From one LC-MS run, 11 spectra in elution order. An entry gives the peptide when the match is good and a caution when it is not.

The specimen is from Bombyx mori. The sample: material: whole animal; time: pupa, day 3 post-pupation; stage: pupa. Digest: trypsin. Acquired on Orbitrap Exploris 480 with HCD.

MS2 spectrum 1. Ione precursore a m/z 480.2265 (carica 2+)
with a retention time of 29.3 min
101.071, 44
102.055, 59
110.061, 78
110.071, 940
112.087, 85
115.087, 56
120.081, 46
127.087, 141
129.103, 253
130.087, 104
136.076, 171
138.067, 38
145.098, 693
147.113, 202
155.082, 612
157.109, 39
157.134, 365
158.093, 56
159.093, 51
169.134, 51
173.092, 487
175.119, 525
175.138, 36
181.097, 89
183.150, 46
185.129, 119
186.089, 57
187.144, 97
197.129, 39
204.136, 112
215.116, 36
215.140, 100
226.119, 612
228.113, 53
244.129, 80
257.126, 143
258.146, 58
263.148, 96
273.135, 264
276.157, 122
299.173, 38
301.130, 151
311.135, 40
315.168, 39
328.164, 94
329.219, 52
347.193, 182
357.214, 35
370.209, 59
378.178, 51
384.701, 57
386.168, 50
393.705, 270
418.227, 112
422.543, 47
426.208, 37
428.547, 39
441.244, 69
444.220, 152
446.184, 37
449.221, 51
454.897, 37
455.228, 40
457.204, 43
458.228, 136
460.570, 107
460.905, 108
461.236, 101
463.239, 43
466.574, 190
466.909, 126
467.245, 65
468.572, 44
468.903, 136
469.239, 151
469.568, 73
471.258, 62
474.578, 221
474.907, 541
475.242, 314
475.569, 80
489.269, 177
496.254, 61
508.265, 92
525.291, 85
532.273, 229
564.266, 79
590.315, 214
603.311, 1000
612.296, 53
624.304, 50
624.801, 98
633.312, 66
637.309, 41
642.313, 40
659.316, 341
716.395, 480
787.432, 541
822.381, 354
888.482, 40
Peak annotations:
y1 +R 175.119
y4 +TYG 496.254
y5 +Y 659.316
y6 +Y 822.381
b2 +HY 301.130
y1-H2O 157.109
y1-NH3 158.093
y2-NH3 215.116
y3-NH3 378.178
b3-H2O 446.184
a2 273.135
Imm-H 110.071
Imm-R-NH3 112.087
Imm-Y 136.076
Candidate peptides:
1) HYYTYGR (0.65)
2) another sequence or form (0.35)
Further peaks fit a co-eluting peptide: ATAIANAAEK [z=2] - y1 147.113, b2 173.092, b3 244.129, y2 276.157, y3 347.193, b4 357.214, y4 418.227, y5 532.273, y6 603.311, y7 716.395, y8 787.432, y9 888.482

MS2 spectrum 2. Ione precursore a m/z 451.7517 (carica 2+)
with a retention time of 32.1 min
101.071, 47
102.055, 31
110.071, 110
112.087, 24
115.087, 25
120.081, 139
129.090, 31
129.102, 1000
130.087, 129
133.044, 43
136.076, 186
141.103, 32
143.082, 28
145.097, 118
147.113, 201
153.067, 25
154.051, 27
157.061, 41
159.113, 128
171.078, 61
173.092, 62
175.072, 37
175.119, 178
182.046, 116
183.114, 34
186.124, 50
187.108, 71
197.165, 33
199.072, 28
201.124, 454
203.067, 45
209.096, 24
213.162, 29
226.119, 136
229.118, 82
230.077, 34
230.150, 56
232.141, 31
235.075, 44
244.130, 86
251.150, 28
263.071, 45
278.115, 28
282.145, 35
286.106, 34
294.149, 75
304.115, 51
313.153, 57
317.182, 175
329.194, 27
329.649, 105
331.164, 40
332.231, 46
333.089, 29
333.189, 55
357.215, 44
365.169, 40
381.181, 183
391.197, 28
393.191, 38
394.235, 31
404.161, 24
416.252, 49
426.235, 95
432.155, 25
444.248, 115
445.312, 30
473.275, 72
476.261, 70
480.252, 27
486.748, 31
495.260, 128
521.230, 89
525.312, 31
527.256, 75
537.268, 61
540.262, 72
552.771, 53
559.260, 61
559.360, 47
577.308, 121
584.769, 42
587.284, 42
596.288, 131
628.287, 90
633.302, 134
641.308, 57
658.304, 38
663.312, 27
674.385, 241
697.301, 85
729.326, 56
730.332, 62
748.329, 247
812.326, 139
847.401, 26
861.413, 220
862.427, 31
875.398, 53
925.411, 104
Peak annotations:
y1 +K 147.113
y3 +GK 332.231
y4 +L 445.312
y5 +N 559.360
y6 +D 674.385
y7++ +L 394.235
b2 +DL 229.118
b6 628.287
y1-H2O 129.102
y1-NH3 130.087
a2 201.124
Candidate peptides:
1) DLDNLGKK (0.95)
Precursor error: +2.2 ppm
Further peaks fit a co-eluting peptide: VSDKLDC(cam)GVSM(ox)K [z=3] - b2 187.108, y2 294.149, y3 381.181, y4 480.252, y5 537.268, y6 697.301, y7 812.326, b8 875.398, y8 925.411

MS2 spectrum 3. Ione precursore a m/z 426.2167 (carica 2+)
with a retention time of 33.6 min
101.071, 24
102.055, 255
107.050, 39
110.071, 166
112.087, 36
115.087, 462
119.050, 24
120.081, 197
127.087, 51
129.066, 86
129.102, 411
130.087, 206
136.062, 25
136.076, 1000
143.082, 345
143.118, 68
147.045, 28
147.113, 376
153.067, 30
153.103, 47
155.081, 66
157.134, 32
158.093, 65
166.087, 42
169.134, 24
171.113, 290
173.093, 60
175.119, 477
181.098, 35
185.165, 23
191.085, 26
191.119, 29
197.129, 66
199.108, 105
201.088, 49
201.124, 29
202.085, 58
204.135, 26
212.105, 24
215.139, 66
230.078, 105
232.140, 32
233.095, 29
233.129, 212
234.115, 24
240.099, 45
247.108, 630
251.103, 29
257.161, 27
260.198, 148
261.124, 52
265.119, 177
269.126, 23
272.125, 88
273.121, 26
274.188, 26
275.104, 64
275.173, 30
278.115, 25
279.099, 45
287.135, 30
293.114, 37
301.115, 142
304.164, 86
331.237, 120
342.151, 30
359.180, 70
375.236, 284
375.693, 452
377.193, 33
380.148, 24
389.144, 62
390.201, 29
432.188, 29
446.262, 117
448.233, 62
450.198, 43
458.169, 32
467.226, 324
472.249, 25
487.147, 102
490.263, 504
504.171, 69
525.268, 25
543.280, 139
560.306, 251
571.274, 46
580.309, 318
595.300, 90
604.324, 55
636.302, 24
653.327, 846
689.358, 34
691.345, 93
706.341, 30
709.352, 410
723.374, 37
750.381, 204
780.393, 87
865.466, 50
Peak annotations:
y1 +R 175.119
y2 +V 274.188
y3 +T 375.236
y4 +D 490.263
y5 +Y 653.327
y6 +P 750.381
y6++ 375.693
b2 +TP 199.108
y1-NH3 158.093
y2-NH3 257.161
y4-H2O 472.249
y5-NH3 636.302
b2-H2O 181.098
a2 171.113
int(YDT) 380.148
Imm-R-NH3 112.087
Imm-Y 136.076
Candidate peptides:
1) TPYDTVR (0.95)
Precursor error: +0.4 ppm

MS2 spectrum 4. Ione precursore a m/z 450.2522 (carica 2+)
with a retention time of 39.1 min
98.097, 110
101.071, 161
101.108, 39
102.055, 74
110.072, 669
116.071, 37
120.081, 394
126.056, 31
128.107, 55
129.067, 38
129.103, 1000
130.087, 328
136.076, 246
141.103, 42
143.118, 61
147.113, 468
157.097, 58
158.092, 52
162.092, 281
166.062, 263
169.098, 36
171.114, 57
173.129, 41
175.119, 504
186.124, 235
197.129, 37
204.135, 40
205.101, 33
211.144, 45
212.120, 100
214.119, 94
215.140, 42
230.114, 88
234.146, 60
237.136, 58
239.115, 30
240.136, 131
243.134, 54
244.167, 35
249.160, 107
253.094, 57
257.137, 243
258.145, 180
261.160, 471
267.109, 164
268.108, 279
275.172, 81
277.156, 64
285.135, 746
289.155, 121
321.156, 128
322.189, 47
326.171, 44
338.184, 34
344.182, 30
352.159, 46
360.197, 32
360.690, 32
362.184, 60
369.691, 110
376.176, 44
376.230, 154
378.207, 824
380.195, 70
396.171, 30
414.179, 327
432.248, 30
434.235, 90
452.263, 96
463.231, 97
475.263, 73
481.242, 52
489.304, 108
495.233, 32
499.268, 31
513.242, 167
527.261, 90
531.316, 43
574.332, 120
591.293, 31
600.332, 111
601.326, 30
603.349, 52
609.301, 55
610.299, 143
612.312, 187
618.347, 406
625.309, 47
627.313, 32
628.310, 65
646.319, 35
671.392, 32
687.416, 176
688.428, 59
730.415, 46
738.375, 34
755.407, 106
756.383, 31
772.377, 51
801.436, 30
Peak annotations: -
Candidate peptides: unknown

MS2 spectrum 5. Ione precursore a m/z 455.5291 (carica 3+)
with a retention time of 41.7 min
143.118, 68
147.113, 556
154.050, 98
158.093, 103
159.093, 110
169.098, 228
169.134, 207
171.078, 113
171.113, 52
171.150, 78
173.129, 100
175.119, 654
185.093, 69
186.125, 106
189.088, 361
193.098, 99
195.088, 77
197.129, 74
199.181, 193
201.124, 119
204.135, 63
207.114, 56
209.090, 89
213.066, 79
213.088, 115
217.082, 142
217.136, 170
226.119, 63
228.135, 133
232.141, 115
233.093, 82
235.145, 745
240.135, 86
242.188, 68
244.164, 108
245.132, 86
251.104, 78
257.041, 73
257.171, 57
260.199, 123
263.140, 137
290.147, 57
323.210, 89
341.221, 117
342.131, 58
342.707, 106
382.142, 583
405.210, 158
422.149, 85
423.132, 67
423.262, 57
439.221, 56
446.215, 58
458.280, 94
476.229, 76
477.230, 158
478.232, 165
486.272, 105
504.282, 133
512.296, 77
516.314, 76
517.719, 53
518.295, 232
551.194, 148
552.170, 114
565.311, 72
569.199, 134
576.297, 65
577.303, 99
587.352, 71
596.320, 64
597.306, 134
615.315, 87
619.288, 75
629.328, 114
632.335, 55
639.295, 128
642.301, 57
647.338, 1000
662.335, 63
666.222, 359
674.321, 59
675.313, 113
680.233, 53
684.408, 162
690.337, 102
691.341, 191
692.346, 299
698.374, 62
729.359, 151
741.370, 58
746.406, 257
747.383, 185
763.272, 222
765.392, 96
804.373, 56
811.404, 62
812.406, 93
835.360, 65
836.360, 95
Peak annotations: -
Candidate peptides: no reliable match

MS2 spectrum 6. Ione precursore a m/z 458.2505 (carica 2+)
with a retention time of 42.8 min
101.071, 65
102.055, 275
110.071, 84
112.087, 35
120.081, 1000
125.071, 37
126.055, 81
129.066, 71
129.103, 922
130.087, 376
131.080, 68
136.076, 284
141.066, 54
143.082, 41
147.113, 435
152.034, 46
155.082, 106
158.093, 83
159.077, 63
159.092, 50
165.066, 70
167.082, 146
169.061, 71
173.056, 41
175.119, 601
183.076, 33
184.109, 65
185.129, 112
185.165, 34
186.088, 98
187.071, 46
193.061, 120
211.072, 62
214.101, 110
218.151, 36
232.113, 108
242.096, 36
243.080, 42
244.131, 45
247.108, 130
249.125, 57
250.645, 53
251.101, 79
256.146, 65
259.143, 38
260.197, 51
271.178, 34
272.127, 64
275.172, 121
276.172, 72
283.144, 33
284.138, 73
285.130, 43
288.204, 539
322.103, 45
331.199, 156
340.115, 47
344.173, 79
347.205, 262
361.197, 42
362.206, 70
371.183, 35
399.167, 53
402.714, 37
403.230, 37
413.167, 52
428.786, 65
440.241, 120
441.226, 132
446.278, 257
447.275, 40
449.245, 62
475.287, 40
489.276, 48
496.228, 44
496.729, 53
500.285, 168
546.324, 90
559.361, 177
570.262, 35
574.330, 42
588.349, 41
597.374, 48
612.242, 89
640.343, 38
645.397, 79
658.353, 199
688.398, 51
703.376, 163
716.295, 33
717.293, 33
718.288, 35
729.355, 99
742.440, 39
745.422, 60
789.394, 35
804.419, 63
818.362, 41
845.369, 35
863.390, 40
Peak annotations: -
Candidate peptides: no confident match

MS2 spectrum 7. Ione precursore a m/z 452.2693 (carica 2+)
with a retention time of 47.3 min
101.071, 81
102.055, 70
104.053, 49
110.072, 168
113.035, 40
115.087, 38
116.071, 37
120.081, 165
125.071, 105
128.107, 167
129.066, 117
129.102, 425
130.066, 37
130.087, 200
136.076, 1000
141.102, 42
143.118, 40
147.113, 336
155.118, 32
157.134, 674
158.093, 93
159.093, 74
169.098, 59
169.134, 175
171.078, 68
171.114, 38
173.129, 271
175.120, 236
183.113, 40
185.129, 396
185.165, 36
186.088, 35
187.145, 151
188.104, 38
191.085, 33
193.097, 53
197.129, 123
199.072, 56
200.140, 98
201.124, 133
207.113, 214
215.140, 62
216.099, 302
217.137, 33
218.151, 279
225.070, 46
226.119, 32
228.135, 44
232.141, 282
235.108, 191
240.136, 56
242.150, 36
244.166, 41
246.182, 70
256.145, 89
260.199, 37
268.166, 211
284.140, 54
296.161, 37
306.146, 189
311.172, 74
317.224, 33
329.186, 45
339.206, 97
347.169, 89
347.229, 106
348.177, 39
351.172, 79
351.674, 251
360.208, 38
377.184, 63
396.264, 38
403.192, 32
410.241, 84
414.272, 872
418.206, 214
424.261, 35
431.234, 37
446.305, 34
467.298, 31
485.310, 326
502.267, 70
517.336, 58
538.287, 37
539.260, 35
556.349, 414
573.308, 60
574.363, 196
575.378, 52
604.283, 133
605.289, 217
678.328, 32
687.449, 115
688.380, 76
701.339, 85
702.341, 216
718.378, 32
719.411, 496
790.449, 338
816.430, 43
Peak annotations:
y1 +K 147.113
y2 +A 218.151
y4 +PV 414.272
y5 +A 485.310
y6 +A 556.349
y7 +Y 719.411
y7++ 360.208
y8 +A 790.449
b2 +IA 185.129
y1-H2O 129.102
y1-NH3 130.087
y2-H2O 200.140
y2-NH3 201.124
y4-H2O 396.264
a2 157.134
int(AP-CO) 141.102
int(VA-CO) 143.118
int(AP) 169.098
int(PV-CO) 169.134
int(VA) 171.114
int(PV) 197.129
int(AY-CO) 207.113
int(AY) 235.108
int(AAP) 240.136
int(APV) 268.166
int(AYA) 306.146
int(AAPV) 339.206
int(AYAA) 377.184
Imm-Y 136.076
Candidate peptides:
1) IAYAAPVAK (0.99)
Precursor error: +1.7 ppm

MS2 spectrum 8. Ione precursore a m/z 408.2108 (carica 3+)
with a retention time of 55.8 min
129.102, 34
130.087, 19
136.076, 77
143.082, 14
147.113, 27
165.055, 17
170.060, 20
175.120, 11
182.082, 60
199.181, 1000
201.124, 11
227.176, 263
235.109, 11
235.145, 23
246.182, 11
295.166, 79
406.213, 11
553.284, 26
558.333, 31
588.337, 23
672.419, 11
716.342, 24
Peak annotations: -
Candidate peptides: unidentified

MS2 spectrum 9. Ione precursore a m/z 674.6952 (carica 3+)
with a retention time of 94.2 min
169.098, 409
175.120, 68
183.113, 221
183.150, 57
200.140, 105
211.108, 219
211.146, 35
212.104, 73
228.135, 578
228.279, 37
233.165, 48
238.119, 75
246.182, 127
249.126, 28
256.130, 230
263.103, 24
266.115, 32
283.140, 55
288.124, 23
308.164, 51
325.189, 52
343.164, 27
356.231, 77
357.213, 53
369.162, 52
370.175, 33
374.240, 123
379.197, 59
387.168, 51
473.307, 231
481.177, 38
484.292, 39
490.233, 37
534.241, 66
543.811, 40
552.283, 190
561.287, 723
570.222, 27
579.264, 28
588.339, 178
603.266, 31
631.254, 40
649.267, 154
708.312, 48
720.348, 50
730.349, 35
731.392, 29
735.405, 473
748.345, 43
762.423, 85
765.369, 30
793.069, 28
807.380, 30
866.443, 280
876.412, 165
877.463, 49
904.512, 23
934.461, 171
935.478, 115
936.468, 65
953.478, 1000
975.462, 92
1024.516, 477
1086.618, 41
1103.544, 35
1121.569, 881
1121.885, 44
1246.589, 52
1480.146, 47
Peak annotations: -
Candidate peptides: unidentified
Several fragments fit a peptide of similar m/z: INPASMFDVQVK [z=2] - b2 228.135, y2 246.182, b3 325.189, y3 374.240, y4 473.307, y5 588.339, y6 735.405, y7 866.443, y8 953.478, b9 975.462, y9 1024.516, y10 1121.569

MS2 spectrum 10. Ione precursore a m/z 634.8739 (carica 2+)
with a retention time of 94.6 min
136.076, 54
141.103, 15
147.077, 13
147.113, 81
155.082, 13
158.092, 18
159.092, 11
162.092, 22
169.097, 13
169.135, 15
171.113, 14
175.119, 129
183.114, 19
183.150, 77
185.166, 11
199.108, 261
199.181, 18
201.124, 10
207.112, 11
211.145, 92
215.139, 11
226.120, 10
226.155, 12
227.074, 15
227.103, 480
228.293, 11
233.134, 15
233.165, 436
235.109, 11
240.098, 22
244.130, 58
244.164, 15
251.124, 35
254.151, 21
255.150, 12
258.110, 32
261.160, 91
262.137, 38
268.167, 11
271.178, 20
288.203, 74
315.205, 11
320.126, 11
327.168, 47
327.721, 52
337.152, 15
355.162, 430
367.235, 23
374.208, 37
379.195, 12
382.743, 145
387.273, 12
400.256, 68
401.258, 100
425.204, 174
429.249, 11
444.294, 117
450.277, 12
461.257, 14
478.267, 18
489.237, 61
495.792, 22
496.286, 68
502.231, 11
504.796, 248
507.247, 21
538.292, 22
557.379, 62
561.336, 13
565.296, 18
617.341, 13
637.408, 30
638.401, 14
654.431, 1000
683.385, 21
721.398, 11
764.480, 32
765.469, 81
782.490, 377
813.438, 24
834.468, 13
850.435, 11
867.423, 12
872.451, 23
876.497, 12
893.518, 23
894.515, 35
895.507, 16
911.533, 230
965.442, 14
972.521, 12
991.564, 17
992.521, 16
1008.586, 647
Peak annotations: -
Candidate peptides: no peptide assigned

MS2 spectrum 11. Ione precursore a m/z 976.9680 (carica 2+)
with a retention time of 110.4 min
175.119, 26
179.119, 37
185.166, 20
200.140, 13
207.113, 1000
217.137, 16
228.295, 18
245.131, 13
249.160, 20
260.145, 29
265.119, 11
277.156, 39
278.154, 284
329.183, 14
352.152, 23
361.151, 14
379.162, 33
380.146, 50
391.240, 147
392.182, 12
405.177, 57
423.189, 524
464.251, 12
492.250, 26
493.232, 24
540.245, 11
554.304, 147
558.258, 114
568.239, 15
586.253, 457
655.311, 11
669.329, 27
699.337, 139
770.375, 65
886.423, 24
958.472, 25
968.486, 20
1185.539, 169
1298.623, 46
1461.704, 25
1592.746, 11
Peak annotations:
y1 +R 175.119
y7 886.423
y10 +PSD 1185.539
y11 +I 1298.623
b2 +YT 265.119
b3 +N 379.162
b4 +L 492.250
b5 +Y 655.311
b3-H2O 361.151
a4 464.251
Candidate peptides:
1) YTNLYIPSDFFSAC(cam)VR (0.90)
Precursor error: +3.9 ppm